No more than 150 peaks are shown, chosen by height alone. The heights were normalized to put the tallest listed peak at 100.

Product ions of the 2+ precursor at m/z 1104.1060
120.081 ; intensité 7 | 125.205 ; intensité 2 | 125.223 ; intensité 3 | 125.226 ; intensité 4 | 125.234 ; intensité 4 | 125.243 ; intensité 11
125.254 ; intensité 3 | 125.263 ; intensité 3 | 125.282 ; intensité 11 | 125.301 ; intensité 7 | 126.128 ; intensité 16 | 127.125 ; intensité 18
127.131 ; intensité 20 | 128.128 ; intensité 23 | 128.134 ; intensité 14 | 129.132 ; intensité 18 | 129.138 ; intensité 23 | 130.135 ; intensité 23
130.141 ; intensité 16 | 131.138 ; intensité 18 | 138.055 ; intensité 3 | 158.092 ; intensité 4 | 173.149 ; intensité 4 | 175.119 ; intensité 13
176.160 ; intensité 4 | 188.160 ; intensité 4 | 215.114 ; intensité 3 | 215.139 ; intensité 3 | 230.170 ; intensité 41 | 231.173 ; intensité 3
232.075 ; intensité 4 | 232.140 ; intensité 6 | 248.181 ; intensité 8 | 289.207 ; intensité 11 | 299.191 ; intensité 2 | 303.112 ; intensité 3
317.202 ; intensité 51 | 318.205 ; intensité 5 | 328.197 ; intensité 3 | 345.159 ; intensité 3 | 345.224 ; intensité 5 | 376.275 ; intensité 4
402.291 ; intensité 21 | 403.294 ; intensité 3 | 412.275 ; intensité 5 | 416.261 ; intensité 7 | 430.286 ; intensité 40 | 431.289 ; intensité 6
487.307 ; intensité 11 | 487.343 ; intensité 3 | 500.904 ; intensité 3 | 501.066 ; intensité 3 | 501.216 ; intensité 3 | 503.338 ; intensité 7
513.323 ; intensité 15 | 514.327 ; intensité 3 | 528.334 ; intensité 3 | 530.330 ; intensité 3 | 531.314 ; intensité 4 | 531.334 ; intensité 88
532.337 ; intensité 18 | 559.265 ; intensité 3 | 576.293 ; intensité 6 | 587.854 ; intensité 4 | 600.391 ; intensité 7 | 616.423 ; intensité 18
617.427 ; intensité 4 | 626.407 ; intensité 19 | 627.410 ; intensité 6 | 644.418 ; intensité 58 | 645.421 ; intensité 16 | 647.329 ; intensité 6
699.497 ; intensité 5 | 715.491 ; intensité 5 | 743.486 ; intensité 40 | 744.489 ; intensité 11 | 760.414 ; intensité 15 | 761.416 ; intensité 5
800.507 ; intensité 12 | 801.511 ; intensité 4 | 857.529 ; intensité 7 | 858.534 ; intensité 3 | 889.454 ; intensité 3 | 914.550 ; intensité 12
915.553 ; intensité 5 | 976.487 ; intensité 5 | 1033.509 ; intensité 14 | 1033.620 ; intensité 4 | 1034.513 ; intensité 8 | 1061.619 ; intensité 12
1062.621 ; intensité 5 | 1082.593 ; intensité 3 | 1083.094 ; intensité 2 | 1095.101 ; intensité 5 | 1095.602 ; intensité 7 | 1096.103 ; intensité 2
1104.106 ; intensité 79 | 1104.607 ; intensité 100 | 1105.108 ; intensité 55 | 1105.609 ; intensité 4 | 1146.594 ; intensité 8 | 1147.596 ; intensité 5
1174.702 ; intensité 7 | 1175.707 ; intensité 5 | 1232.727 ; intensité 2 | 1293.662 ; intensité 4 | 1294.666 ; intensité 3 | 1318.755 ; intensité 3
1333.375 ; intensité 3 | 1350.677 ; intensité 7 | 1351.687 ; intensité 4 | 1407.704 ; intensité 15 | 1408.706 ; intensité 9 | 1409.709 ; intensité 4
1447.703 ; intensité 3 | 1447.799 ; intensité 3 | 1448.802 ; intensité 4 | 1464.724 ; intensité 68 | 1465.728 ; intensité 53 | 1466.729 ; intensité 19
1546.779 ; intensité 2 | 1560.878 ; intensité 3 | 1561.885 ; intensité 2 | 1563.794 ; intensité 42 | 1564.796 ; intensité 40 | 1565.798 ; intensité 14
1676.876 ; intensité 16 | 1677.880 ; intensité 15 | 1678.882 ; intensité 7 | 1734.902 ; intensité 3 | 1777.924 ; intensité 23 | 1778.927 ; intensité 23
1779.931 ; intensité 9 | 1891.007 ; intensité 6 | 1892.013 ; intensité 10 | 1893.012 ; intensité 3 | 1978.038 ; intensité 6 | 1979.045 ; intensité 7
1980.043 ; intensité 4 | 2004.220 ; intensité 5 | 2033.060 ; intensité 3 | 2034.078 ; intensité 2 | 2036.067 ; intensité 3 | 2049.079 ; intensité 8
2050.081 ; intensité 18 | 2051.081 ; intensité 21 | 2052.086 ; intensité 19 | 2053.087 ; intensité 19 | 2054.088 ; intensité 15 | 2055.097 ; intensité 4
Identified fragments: y1 +R = 175.12, y2 +G = 232.14, y3 +L = 345.22, y4 +A = 416.26, y5 +C(cam) = 576.29, y6 +A = 647.33, y7 +L = 760.41, y8 +E = 889.45, y9 +S = 976.49, y10 +G = 1033.51, y11 +L = 1146.59, y12 +F = 1293.66, y13 +G = 1350.68, y14 +G = 1407.70, y15 +G = 1464.72, y16 +V = 1563.79, y17 +I = 1676.88, y18 +T = 1777.92, y19 +I = 1891.01, b1 +(tmt)-S = 317.20, b2 +I = 430.29, b3 +T = 531.33, b4 +I = 644.42, b5 +V = 743.49, b6 +G = 800.51, b7 +G = 857.53, b8 +G = 914.55, b9 +F = 1061.62, b10 +L = 1174.70, b12 +GS = 1318.76, b13 +E = 1447.80, b14 +L = 1560.88, y1-NH3 = 158.09, y2-NH3 = 215.11, y3-NH3 = 328.20, y5-NH3 = 559.27, y15-NH3 = 1447.70, y16-NH3 = 1546.78, b2-H2O = 412.28, b3-H2O = 513.32, b4-H2O = 626.41, a1 = 289.21, a2 = 402.29, a3 = 503.34, a4 = 616.42, a5 = 715.49, a9 = 1033.62, precursor-H2O++ = 1095.10, precursor++ = 1104.11, internal IT = 215.14, internal AC(cam) = 232.08, internal AC(cam)A = 303.11, internal LAC(cam) = 345.16, F immonium = 120.08, whole tag = 230.17, tag reporter = 126.13, tag reporter = 127.13, tag reporter = 127.13, tag reporter = 128.13, tag reporter = 128.13, tag reporter = 129.13, tag reporter = 129.14, tag reporter = 130.14, tag reporter = 130.14, tag reporter = 131.14, whole tag isotope = 231.17, b1 isotope = 318.21, a2 isotope = 403.29, b2 isotope = 431.29, b3-H2O isotope = 514.33, b3 isotope = 532.34, a4 isotope = 617.43, b4-H2O isotope = 627.41, b4 isotope = 645.42, b5 isotope = 744.49, y7 isotope = 761.42, b6 isotope = 801.51, b7 isotope = 858.53, b8 isotope = 915.55, y10 isotope = 1034.51, b9 isotope = 1062.62, precursor-H2O++ isotope = 1095.60, precursor-H2O++ 2nd isotope = 1096.10, precursor++ isotope = 1104.61, precursor++ 2nd isotope = 1105.11, precursor++ 3rd isotope = 1105.61, y11 isotope = 1147.60, b10 isotope = 1175.71, y12 isotope = 1294.67, y13 isotope = 1351.69, y14 isotope = 1408.71, y14 2nd isotope = 1409.71, b13 isotope = 1448.80, y15 isotope = 1465.73, y15 2nd isotope = 1466.73, b14 isotope = 1561.89, y16 isotope = 1564.80, y16 2nd isotope = 1565.80, y17 isotope = 1677.88, y17 2nd isotope = 1678.88, y18 isotope = 1778.93, y18 2nd isotope = 1779.93, y19 isotope = 1892.01, y19 2nd isotope = 1893.01
Proposed peptide: (tmt)-SITIVGGGFLGSELAC(cam)ALGR, firm, 99%
Mods: a TMT 6/10/11-plex tag on the N-terminus and carbamidomethylation on C16
Chemical formula: C94[13C]4H164N25[15N]O29S
Calculated monoisotopic mass: 2206.1983 Da
Matched intensity: 85%
Backbone bonds with an ion: 19 of 19
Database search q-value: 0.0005
Organism: Gadus morhua
Observed mass: 2206.197 Da
Residues the ladder does not order: none

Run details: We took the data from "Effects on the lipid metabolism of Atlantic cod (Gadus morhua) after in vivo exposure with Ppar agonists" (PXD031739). The sample comes from Gadus morhua. The sample: material: liver. Peptides were produced with trypsin as the protease. Precursors were fragmented using HCD; instrument: Q Exactive.